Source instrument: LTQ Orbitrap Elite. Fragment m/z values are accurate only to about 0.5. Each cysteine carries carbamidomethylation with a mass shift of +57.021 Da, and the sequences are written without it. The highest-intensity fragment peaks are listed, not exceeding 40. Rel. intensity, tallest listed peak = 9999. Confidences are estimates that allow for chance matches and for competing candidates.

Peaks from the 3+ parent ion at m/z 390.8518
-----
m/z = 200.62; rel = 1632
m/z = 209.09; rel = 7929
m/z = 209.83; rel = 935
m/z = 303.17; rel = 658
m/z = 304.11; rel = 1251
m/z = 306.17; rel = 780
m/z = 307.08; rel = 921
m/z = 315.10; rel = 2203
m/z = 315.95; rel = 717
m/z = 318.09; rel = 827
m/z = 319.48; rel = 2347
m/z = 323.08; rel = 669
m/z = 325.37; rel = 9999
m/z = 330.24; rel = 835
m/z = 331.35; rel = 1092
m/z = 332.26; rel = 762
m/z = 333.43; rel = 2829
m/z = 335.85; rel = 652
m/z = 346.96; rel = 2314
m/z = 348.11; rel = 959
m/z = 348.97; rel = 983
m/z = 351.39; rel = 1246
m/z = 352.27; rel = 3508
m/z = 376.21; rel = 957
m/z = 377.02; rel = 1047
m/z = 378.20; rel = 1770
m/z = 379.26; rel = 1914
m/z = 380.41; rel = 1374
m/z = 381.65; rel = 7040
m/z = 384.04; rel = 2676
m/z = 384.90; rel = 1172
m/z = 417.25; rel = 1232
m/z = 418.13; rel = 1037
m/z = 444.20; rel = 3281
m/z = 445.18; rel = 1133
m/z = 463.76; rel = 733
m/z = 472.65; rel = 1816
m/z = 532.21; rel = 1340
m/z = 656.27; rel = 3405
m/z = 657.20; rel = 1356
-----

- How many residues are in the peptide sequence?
  The peptide is 9 residues long.

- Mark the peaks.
  y2 +RK 303.17; y3 +N 417.25; y3²⁺ 209.09; y4 +D 532.21; y5-H2O²⁺ 306.17; b4-H3PO4 444.20; b6-H3PO4 656.27; y5²⁺ or y7³⁺ 315.10; b4-H3PO4 13C 445.18; b6-H3PO4 13C 657.20

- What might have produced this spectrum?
  ARS(ph)FPDNRK
Certainty: 99%